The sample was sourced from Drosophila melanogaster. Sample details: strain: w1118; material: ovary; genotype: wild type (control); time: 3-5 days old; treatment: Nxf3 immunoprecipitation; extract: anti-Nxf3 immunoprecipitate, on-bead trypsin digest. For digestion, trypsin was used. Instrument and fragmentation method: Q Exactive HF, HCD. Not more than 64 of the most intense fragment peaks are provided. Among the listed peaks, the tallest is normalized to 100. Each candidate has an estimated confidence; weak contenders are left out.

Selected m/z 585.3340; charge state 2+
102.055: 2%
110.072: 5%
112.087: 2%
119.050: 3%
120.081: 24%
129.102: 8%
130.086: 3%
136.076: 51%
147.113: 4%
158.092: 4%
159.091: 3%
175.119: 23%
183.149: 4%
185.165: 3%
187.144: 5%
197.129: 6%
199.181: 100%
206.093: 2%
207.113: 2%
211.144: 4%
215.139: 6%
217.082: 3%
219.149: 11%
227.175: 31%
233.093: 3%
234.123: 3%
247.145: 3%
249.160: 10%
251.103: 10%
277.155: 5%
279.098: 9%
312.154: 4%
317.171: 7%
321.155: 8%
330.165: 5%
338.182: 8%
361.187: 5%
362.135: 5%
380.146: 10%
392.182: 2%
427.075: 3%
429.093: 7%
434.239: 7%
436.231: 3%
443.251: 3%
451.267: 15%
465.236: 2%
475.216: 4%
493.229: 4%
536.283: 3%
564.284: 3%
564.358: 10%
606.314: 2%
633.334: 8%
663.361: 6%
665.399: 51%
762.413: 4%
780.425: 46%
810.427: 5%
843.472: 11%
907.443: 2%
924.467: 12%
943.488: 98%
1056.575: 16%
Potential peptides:
#1 LLYDTILYR - near certain
Formula: C56H88N12O15; Mass error: +3.6 ppm; Intensity explained: 76%; Source protein: GH14121p (Dmel\CG8043, Q9VHN4)
Assigned peaks: [(175.119, "y1"), (338.182, "y2"), (451.267, "y3"), (665.399, "y5"), (780.425, "y6"), (943.488, "y7"), (1056.575, "y8"), (227.175, "b2"), (606.314, "b5"), (158.092, "y1-NH3"), (321.155, "y2-NH3"), (434.239, "y3-NH3"), (762.413, "y6-H2O"), (199.181, "a2"), (187.144, "TI-CO internal"), (197.129, "TI-H2O internal"), (215.139, "TI internal"), (217.082, "DT internal"), (249.160, "LY-CO internal"), (251.103, "YD-CO internal"), (277.155, "LY internal"), (279.098, "YD internal"), (312.154, "DTI-H2O internal"), (330.165, "DTI internal"), (362.135, "YDT-H2O internal"), (380.146, "YDT internal"), (392.182, "LYD internal"), (443.251, "DTIL internal"), (493.229, "LYDT internal"), (112.087, "imm R-NH3"), (136.076, "imm Y")]